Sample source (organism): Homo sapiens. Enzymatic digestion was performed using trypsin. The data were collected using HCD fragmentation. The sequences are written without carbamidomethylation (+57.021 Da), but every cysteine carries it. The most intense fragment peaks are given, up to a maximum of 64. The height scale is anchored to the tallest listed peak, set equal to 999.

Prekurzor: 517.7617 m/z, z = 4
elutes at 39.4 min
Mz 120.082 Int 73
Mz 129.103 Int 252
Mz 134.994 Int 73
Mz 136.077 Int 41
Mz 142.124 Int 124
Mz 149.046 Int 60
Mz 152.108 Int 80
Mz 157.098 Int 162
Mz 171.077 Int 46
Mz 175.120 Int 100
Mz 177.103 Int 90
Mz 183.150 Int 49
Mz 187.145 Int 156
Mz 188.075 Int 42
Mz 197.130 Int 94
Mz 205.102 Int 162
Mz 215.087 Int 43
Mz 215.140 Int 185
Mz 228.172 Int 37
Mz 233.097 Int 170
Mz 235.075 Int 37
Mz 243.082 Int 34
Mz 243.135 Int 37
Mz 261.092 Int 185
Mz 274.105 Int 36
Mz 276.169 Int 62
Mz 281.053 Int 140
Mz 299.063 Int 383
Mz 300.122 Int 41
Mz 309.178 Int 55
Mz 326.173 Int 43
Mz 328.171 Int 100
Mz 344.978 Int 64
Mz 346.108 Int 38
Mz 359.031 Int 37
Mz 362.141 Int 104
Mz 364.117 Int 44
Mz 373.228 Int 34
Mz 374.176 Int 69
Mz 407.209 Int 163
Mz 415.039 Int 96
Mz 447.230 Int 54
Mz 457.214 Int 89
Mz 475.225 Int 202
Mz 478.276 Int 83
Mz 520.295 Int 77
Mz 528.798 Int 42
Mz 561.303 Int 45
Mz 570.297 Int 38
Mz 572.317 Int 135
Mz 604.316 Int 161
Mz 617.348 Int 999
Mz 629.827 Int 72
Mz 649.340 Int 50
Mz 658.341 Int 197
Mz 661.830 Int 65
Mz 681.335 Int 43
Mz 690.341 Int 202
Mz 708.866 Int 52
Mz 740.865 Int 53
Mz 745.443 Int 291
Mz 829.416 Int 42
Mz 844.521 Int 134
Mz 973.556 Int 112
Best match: LTMELTGDSM(ox)EVKPIMTR
Confidence in the match: 99%
Runners-up: none found
Modified residues: oxidation on M10
Mass error: +6.1 ppm
Explained intensity: 69%
Source protein: Sin3 histone deacetylase corepressor complex component SDS3 (SUDS3, Q9H7L9)
Organism: Homo sapiens
Neutral mass: 2067.018 Da
Stretches of unproven order: L1-T2, M3-E4, S9-M10, E11-V12
Labelled peaks: {"y5": 617.348, "y6": 745.443, "y12(2+)": 690.341, "b4": 475.225, "y12-CH4SO(2+)": 658.341, "b2": 215.140, "internal ME": 261.092, "internal TM": 233.097, "y3": 407.209, "internal TM-CO": 205.102, "y10(2+)": 604.316, "a2": 187.145, "y10-CH4SO(2+)": 572.317, "y8": 973.556, "internal TME": 362.141, "b3-H2O": 328.171, "y1": 175.120, "b2-H2O": 197.130, "b4-H2O": 457.214, "y8-H2O(2+)": 478.276, "y4": 520.295, "y11-CH4SO(2+)": 629.827, "internal MEL": 374.176, "y11(2+)": 661.830, "y2": 276.169, "y5(2+)": 309.178, "a4": 447.230, "y13(2+)": 740.865, "y13-CH4SO(2+)": 708.866, "internal SM(ox)E": 364.117, "y12-H2O(2+)": 681.335, "internal TM-H2O": 215.087, "b5-H2O": 570.297, "internal SM(ox)E-H2O": 346.108, "internal VK": 228.172, "internal EL": 243.135, "internal SM(ox)": 235.075, "internal TGD": 274.105, "y6(2+)": 373.228, "internal ME-H2O": 243.082}